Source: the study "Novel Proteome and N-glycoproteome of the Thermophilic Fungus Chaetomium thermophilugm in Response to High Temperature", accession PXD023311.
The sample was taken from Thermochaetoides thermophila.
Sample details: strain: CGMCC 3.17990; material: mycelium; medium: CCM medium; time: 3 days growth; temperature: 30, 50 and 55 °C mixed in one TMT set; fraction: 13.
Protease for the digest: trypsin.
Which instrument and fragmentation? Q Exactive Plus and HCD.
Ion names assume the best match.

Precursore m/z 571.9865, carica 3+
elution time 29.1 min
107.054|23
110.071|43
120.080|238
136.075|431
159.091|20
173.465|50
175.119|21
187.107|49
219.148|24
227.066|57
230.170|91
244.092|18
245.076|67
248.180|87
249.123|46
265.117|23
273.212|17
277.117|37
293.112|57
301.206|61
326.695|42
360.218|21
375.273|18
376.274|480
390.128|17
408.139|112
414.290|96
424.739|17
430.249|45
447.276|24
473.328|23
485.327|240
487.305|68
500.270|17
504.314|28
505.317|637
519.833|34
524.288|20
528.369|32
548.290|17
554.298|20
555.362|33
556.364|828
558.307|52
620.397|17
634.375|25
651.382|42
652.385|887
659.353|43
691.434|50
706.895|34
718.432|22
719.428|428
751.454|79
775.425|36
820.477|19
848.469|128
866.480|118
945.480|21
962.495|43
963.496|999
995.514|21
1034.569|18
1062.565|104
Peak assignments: 376.274 [y1]; 505.317 [y2]; 652.385 [y3]; 326.695 [y3^2+]; 751.454 [y4]; 866.480 [y5]; 995.514 [y6]; 301.206 [b1]; 414.290 [b2]; 485.327 [b3]; 556.364 [b4]; 719.428 [b5]; 848.469 [b6]; 963.496 [b7]; 1062.565 [b8]; 487.305 [y2-H2O]; 634.375 [y3-H2O]; 424.739 [y5-H2O^2+]; 945.480 [b7-H2O]; 273.212 [a1]; 528.369 [a4]; 691.434 [a5]; 820.477 [a6]; 1034.569 [a8]; 227.066 [int ED-H2O]; 245.076 [int ED]; 249.123 [int FE-CO]; 265.117 [int YE-CO]; 277.117 [int FE]; 293.112 [int YE]; 390.128 [int YED-H2O]; 408.139 [int YED]; 120.080 [imm F]; 136.075 [imm Y]; 230.170 [cleaved tag]
Proposed sequence: [+229.1629]-AIAAYEDVFEK[+229.1629] (prob. 99%)
Formula: C74[13C]8H126N14[15N]2O23
Error: -0.8 ppm
Share of listed intensity explained: 88%
Bond coverage: 10 of 10
Organism: Chaetomium thermophilum